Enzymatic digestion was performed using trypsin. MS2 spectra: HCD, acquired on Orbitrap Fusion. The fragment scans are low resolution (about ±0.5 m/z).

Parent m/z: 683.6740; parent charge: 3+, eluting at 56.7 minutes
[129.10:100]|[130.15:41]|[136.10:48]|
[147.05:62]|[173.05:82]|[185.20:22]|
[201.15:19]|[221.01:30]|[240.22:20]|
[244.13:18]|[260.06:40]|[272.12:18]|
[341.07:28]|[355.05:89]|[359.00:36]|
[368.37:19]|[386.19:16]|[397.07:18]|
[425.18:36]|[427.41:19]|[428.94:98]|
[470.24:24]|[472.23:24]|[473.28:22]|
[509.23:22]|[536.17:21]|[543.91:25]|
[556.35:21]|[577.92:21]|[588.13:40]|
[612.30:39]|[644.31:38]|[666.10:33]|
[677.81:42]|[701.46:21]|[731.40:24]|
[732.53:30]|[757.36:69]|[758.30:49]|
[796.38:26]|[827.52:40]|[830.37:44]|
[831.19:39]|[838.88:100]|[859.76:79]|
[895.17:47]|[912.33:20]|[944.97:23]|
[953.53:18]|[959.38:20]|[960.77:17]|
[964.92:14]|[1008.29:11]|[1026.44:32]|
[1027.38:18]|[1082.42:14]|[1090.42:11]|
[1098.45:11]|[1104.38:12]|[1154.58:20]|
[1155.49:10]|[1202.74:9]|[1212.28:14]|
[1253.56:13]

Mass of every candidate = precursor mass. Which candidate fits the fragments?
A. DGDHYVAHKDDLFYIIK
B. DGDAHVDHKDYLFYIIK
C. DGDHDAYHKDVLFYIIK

Selected: A, DGDHYVAHKDDLFYIIK.

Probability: 99%
Marked peaks: y1-H2O = 129.10, immonium Y = 136.10, y1 = 147.05, b2 = 173.05, y2 or a3 = 260.06, a4 = 397.07, b4 = 425.18, y4 = 536.17, y9++ = 577.92, b5 = 588.13, prec-H2O+++ = 677.81, y12++ = 731.40, b13++ = 757.36, y6 = 796.38, b14++ = 838.88, b8 or b15++ = 895.17, y8 = 1026.44, y8 isotope = 1027.38, y9 = 1154.58, y9 isotope = 1155.49, b11 = 1253.56